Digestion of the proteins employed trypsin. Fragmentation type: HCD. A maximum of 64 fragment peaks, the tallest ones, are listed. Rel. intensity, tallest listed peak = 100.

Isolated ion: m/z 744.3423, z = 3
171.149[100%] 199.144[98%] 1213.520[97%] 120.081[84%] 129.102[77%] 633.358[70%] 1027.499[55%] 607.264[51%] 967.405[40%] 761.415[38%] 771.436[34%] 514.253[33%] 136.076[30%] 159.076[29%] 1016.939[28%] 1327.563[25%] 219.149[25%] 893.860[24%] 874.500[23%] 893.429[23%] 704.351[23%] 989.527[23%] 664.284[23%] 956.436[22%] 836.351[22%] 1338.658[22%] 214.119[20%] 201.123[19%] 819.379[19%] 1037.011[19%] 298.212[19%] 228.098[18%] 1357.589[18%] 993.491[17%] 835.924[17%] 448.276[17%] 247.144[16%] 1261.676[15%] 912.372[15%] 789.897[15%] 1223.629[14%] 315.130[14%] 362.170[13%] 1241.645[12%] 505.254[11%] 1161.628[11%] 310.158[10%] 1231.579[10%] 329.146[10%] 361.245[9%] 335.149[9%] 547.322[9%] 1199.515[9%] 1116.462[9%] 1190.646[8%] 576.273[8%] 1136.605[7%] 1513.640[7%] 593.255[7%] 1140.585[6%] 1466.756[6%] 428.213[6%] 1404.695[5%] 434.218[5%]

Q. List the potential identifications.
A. VVVFDASWNPC[Carbamidomethyl]HDAQAVC[Carbamidomethyl]R
Posterior probability: 0.99

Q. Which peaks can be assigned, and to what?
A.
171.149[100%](a2) 199.144[98%](b2) 1213.520[97%](y10) 120.081[84%](imm(F)) 129.102[77%](none) 633.358[70%](none) 1027.499[55%](none) 607.264[51%](y10^2+) 967.405[40%](y16^2+) 761.415[38%](none) 771.436[34%](none) 514.253[33%](none) 136.076[30%](none) 159.076[29%](internal AS) 1016.939[28%](y17^2+) 1327.563[25%](y11) 219.149[25%](internal VF-CO) 893.860[24%](none) 874.500[23%](none) 893.429[23%](none) 704.351[23%](y6) 989.527[23%](none) 664.284[23%](y11^2+) 956.436[22%](y8) 836.351[22%](y14^2+) 1338.658[22%](none) 214.119[20%](none) 201.123[19%](none) 819.379[19%](y7) 1037.011[19%](none) 298.212[19%](b3) 228.098[18%](none) 1357.589[18%](none) 993.491[17%](none) 835.924[17%](none) 448.276[17%](none) 247.144[16%](internal VF) 1261.676[15%](none) 912.372[15%](none) 789.897[15%](none) 1223.629[14%](none) 315.130[14%](internal DAQ) 362.170[13%](internal VFD) 1241.645[12%](none) 505.254[11%](y4) 1161.628[11%](none) 310.158[10%](none) 1231.579[10%](none) 329.146[10%](none) 361.245[9%](none) 335.149[9%](y2) 547.322[9%](none) 1199.515[9%](none) 1116.462[9%](y9) 1190.646[8%](none) 576.273[8%](none) 1136.605[7%](none) 1513.640[7%](y12) 593.255[7%](none) 1140.585[6%](none) 1466.756[6%](none) 428.213[6%](none) 1404.695[5%](none) 434.218[5%](y3)

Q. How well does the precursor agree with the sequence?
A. The calculated m/z is 744.3422, so the error is +0.1 ppm.